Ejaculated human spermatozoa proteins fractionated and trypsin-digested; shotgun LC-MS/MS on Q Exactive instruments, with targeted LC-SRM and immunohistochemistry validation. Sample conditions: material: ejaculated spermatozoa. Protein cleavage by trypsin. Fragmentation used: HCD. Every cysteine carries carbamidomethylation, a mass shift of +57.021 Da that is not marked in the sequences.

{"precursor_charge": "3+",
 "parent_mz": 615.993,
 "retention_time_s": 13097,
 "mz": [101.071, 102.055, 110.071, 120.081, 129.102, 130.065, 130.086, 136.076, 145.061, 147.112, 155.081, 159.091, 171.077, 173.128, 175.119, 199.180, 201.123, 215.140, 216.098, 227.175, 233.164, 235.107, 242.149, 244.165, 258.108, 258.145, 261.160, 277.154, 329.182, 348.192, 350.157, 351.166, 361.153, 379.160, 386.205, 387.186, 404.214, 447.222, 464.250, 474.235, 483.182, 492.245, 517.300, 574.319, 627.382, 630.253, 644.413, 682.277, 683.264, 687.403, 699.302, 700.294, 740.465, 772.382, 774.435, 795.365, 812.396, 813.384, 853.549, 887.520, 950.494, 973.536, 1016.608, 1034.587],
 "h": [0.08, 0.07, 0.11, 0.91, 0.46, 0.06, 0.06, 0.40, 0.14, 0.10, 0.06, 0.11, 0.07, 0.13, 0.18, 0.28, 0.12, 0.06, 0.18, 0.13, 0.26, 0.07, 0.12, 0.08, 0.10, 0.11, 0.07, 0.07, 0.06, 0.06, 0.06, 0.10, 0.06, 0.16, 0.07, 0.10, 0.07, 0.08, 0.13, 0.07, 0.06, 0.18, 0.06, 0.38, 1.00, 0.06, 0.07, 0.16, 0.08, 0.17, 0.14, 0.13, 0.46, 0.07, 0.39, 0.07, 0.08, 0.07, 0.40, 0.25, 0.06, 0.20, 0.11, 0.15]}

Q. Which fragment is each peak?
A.
147.112: y1 +K
404.214: y3 +QE
517.300: y4 +L
574.319: y5 +G
687.403: y6 +L
774.435: y7 +S
887.520: y8 +L
1034.587: y9 +F
242.149: b2 +IQ
699.302: b6
812.396: b7 +L
129.102: y1-H2O
130.086: y1-NH3
258.145: y2-H2O
386.205: y3-H2O
387.186: y3-NH3
682.277: b6-NH3
795.365: b7-NH3
329.182: a3
348.192: int(FLS)
101.071: immonium Q
102.055: immonium E
120.081: immonium F

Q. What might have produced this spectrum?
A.
- IQDNNNLFLSLGLQEK, 0.99